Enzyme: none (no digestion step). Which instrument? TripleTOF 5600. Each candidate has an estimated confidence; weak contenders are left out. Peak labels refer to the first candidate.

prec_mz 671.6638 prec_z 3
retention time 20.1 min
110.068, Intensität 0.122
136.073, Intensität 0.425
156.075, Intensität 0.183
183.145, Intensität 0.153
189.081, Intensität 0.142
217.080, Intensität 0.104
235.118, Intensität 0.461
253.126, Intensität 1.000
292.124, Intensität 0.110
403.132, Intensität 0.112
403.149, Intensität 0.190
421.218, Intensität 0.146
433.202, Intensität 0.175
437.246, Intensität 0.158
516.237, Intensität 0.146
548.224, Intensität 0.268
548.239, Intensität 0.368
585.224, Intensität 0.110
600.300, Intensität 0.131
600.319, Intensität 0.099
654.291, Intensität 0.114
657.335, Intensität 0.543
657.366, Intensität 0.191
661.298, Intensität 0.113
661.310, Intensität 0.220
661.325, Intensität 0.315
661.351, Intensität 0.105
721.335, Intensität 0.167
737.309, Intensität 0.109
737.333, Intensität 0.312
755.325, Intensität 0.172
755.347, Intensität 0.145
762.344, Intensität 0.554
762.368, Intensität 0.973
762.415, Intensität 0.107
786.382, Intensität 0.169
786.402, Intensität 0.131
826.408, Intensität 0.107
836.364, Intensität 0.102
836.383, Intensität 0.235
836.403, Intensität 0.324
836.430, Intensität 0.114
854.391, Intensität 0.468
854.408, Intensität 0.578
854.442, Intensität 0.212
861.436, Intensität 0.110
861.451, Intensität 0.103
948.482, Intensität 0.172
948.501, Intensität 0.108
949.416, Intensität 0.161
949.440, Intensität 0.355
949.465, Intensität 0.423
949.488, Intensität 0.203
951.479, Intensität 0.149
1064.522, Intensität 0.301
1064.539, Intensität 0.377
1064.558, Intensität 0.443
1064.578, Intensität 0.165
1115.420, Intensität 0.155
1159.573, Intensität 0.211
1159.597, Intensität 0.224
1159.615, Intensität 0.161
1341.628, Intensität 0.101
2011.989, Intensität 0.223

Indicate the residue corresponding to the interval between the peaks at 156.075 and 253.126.
Measured gap 97.051 versus residue mass 97.053: a match to proline (P).

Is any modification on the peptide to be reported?
No, there is none to report.

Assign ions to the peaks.
156.08 [y1 +H] | 253.13 [y2 +P] | 437.25 [y4 +AL] | 600.32 [y5 +Y] | 657.34 [y6 +G] | 786.38 [y7 +E] | 949.44 [y8 +Y] | 1159.57 [y10 +PI] | 654.29 [b7] | 755.33 [b8 +T] | 854.41 [b9 +V] | 951.48 [b10 +P] | 1064.54 [b11 +I] | 235.12 [y2-H2O] | 737.33 [b8-H2O] | 836.38 [b9-H2O] | 826.41 [a9] | 292.12 [internal GYA] | 136.07 [imm Y]

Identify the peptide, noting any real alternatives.
  SGDGVTHTVPIYEGYALPH - 99%

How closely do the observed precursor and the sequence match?
The error is +2.8 ppm, given a calculated m/z of 671.6619.

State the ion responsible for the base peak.
It is y2 at m/z 253.126: the last 2 residues (PH), charge 1+.

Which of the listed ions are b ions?
b7, b8, b9, b10 and b11.

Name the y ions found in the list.
y1, y2, y4, y5, y6, y7, y8 and y10.